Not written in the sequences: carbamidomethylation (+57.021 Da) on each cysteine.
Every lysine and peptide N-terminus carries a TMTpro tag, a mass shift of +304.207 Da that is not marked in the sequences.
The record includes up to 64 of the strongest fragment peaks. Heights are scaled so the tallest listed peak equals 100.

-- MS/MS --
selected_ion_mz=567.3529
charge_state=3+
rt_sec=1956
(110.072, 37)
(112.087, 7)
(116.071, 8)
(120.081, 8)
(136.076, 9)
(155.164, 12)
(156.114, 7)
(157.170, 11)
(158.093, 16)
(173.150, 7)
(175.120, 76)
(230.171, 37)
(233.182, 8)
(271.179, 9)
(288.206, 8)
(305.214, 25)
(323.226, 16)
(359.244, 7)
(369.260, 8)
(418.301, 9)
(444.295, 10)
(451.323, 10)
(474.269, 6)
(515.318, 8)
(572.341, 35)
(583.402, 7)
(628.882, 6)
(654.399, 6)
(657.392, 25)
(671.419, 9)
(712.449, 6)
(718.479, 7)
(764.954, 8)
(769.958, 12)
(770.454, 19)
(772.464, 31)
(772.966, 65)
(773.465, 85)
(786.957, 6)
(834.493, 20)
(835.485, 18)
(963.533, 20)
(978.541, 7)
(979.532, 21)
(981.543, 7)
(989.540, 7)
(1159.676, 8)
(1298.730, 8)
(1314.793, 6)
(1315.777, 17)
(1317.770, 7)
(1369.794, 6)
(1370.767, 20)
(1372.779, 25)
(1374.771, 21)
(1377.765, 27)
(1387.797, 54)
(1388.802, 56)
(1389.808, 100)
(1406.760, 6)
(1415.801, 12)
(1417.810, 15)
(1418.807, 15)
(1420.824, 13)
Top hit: KEYNIGVLR (prob. 99%)
Mods: only the fixed ones
Calculated mass: 1699.0278 Da
Mass error: +5.3 ppm
Matched intensity: 25%
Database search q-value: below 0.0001
From protein: Ubiquitin carboxyl-terminal hydrolase 9X (Usp9x, P70398)
Protein positions: 1637-1645
Precursor neutral mass: 1699.037 Da
Residues whose order the peaks leave open: none
Explained peaks:
y1 175.12
y2 288.21
y4 444.30
y6 671.42
y7 834.49
y8 963.53
b1 2+ 369.26
b3 2+ 515.32
b4 2+ 572.34
b5 2+ 628.88
b6 2+ 657.39
y1-NH3 158.09
y2-NH3 271.18
y6-NH3 654.40
imm R-NH3 112.09
imm Y 136.08
cleaved tag 305.21

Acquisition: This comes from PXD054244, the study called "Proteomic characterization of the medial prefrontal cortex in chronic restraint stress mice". The sample was prepared from Mus musculus. Experimental condition: material: medial prefrontal cortex. Protease for the digest: trypsin. The instrument in this experiment was Orbitrap Fusion Lumos.